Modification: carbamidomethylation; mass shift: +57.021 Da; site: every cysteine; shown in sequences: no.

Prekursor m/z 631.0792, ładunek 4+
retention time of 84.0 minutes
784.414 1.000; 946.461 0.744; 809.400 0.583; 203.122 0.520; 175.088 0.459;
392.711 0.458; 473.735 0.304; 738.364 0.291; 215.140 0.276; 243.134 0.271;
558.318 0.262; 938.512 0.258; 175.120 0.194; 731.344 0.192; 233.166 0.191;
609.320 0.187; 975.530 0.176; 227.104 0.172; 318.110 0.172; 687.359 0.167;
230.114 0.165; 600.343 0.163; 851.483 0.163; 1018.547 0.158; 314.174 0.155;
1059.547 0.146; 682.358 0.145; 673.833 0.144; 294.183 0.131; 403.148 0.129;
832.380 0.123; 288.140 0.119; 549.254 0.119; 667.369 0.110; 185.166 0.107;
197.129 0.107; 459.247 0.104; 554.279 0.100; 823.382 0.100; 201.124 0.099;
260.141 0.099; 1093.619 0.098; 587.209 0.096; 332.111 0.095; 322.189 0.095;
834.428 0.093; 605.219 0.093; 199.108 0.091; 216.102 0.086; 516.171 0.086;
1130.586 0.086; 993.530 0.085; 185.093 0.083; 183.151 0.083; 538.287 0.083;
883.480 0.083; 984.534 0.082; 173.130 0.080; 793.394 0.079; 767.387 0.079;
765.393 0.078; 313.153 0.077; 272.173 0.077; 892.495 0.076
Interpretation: TGATWEPLGREEPLTVPEVHFR
Est. probability: 90%
PTMs: none; Formula: C114H173N31O34; Monoisotopic mass: 2520.2761 Da; Error: +4.6 ppm; Explained intensity: 27%; Measured neutral mass: 2520.288 Da; Order taken from the database: T1-A3, T4-E6, P7-L14
Identified fragments: y1 at 175.120; y2 at 322.189; y3 at 459.247; y4 at 558.318; y5 at 687.359; y6 at 784.414; y6²⁺ at 392.711; y7 at 883.480; y8 at 984.534; y16²⁺ at 938.512; b3 at 230.114; y6-NH3 at 767.387; b4-H2O at 313.153; int PLGREE at 682.358

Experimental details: The study covers Candidatus Kuenenia stuttgartensis and Candidatus Brocadia sapporoensis. Sample conditions: material: enrichment culture biomass. Proteins were subjected to digestion with trypsin. Data were collected with HCD fragmentation on Q Exactive.